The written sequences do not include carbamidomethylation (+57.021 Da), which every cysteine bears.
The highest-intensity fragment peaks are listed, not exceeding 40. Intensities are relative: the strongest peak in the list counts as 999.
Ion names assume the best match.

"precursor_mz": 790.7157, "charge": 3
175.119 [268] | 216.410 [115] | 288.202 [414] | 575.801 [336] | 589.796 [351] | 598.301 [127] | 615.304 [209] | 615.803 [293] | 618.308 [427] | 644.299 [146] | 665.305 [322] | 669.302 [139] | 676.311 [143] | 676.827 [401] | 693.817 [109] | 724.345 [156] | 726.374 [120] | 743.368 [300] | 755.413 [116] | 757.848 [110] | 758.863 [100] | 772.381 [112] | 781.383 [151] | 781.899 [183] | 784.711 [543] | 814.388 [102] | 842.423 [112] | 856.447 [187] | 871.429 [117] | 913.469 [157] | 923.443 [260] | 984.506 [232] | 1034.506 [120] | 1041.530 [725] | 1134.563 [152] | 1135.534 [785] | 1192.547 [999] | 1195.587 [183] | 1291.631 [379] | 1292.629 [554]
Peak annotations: [(175.119, "y1 +R"), (288.202, "y2 +L"), (923.443, "y7"), (1135.534, "y9 +PD"), (1192.547, "y10 +G"), (665.305, "y11²⁺ +H"), (693.817, "y12²⁺ +G"), (757.848, "y14²⁺ +GA"), (814.388, "y15²⁺ +L"), (644.299, "b6"), (743.368, "b7 +V"), (856.447, "b8 +L"), (913.469, "b9 +G"), (984.506, "b10 +A"), (1041.530, "b11 +G"), (589.796, "b12²⁺ +H"), (618.308, "b13²⁺ +G"), (724.345, "b15²⁺ +PD"), (784.711, "precursor-H2O³⁺")]
Matches: {"REEGTAVLGAGHGPDTEEEFLR": "confident, 99%"}
Formula: C100H156N30O37 | Explained intensity: 61% | Bond coverage: 11 of 21 | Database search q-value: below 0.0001 | Source protein: Family with sequence similarity 98, member C (Fam98c, E9PYD1) | Protein's organism: Mus musculus

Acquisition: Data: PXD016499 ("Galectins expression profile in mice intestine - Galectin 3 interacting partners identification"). The material is from Mus musculus. enzyme=trypsin. Note that fragmentation was by HCD.